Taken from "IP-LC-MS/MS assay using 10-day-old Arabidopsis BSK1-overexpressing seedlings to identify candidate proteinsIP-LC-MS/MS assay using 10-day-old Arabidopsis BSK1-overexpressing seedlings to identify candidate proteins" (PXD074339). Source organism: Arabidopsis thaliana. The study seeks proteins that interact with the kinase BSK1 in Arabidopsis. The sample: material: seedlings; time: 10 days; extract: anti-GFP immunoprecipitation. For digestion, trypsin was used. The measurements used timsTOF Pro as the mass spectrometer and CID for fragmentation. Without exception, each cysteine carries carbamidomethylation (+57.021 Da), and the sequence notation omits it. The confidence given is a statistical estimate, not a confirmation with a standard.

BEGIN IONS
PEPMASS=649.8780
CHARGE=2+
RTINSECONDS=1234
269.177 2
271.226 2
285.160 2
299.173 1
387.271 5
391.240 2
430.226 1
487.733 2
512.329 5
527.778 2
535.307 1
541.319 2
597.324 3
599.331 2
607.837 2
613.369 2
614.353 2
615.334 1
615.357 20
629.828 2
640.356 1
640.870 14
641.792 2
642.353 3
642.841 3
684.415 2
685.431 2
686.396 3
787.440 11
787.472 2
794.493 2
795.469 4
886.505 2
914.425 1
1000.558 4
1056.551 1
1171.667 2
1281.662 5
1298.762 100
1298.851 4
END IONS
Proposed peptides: {"KAVNVTAPGGGSLK": "90%"}
Modifications: none
Precursor mass error: +4.7 ppm
Order not shown by the fragments: K1-V3, G9-K14
Fragment matches: 615.357 -> y7; 686.396 -> y8; 787.440 -> y9; 886.505 -> y10; 1000.558 -> y11; 512.329 -> b5; 613.369 -> b6; 684.415 -> b7; 391.240 -> b8^2; 299.173 -> y7-H2O^2; 541.319 -> y12-H2O^2; 640.870 -> p-H2O^2; 1298.762 -> p; 285.160 -> int(AVN)